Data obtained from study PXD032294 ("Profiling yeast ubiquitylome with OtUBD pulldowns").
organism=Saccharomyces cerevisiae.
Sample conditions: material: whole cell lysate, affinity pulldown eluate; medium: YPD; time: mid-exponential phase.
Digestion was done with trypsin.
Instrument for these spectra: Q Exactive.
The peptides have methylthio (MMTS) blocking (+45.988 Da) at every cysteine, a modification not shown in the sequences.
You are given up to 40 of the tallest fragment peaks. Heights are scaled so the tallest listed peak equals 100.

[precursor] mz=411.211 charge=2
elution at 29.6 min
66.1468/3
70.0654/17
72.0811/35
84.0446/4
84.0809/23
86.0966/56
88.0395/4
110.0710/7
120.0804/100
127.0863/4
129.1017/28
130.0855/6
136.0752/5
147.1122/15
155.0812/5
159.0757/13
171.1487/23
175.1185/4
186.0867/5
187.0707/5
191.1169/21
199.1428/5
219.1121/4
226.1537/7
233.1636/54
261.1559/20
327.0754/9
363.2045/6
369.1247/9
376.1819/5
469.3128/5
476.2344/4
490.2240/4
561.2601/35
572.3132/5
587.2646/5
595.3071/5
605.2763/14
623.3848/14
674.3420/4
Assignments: y1 147.11 | y3 376.18 | y4 490.22 | y6 674.34 | b2 261.16 | b5 561.26 | y1-H2O 129.10 | y1-NH3 130.09 | a2 233.16 | internal AN 186.09 | immonium K-NH3 84.08 | immonium L/I 86.10 | immonium D 88.04 | immonium F 120.08
Possible identities:
  FIANDNK [highly likely]
Chemical formula: C36H56N10O12
Calculated mass: 820.4079 Da
Intensity explained: 60%
Cleavages seen: 6 of 6
Order not shown by the fragments: none